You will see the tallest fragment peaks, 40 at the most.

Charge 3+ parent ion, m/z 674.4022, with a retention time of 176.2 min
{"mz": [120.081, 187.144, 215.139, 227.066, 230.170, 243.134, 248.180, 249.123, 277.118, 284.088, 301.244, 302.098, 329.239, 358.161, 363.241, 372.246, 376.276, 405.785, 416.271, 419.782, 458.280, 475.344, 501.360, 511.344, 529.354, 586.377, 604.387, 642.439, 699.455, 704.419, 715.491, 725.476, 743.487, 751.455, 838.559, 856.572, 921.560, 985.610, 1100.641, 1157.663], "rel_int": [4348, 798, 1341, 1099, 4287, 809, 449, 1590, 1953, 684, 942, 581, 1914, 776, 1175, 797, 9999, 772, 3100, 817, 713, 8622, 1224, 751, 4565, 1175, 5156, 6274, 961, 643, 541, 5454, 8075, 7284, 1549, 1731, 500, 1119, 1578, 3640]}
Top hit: [TMT6plex]-VSILTIEDGIFEVK[TMT6plex]
Confidence: near certain
Elemental formula: C88[13C]8H159N17[15N]2O27; Backbone bonds with an ion: 13 of 13; Neutral mass: 2020.185 Da; Cleavage: one end was not made by the enzyme
Interpreted peaks:
120.081	imm F
187.144	int(LT-CO)
215.139	int(LT)
230.170	cleaved tag
243.134	int(IE)
249.123	int(FE-CO)
277.118	int(FE)
284.088	int(EDG-H2O)
301.244	a1
302.098	int(EDG)
329.239	b1
358.161	int(IED)
376.276	y1
416.271	b2
475.344	y2
501.360	a3
511.344	b3-H2O
529.354	b3
586.377	y3-H2O
604.387	y3
642.439	b4
715.491	a5
725.476	b5-H2O
743.487	b5
751.455	y4
838.559	b6-H2O
856.572	b6
921.560	y6
985.610	b7
1100.641	b8
1157.663	b9

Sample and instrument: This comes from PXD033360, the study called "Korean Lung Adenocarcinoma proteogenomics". This sample is of Homo sapiens origin. Conditions of this sample: material: lung tissue; clinical group: never-smoker lung adenocarcinoma without EGFR or ALK alteration; extract: tryptic peptides, high-pH reversed-phase fraction, global proteome; fraction: 6. Proteins were digested with trypsin. Acquisition: HCD on Q Exactive.